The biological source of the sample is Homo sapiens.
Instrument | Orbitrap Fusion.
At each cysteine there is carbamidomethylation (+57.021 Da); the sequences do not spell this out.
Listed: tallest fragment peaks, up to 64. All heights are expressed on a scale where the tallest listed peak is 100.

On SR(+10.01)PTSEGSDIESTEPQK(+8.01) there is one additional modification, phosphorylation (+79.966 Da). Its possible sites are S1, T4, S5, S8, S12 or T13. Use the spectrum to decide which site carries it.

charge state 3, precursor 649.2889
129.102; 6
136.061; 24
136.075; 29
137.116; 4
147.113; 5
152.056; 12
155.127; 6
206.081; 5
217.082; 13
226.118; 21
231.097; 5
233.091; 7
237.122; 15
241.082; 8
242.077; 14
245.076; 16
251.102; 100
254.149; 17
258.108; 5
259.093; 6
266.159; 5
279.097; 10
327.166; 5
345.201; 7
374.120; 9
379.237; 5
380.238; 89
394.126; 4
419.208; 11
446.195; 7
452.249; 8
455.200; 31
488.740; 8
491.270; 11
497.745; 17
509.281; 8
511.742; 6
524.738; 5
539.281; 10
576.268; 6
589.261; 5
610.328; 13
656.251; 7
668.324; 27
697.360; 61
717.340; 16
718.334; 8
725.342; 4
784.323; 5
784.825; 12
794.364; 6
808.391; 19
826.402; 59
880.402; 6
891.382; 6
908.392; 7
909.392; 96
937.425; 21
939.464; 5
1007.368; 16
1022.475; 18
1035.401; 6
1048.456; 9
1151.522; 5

Position of the modification: S8. Written out: SR(+10.01)PTSEGS(+79.97)DIESTEPQK(+8.01). b5 at 539.281, b6 at 668.324 and b7 at 725.342 will fit S8 but will not fit S5. Putting the modification on S8 matches b4 at 452.249, b5 at 539.281 and b6 at 668.324; putting it on T4 does not. Modification at S8 explains y6 at 697.360, y7 at 826.402 and b9 at 1007.368; modification at S12 does not.

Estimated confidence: 99%
Peak assignments: b9-H3PO4 at 909.392, y3 at 380.238, y6 at 697.360, y7 at 826.402, b9-H3PO4²⁺ at 455.200, b6 at 668.324, int(PQ) at 226.118, y7-H2O at 808.391, b10-H3PO4 at 1022.475, b2 at 254.149, b9 at 1007.368, b2-NH3 at 237.122, y5 at 610.328, int(SE) at 217.082, y4-H2O at 491.270, b5 at 539.281, y4 at 509.281, b4 at 452.249, y1 at 155.127, b10-H3PO4²⁺ at 511.742, b11-H3PO4²⁺ at 576.268, b8-H3PO4 at 794.364, b11-H3PO4 at 1151.522, y2-NH3 at 266.159, int(TE) at 231.097, y1-H2O at 137.116, b7 at 725.342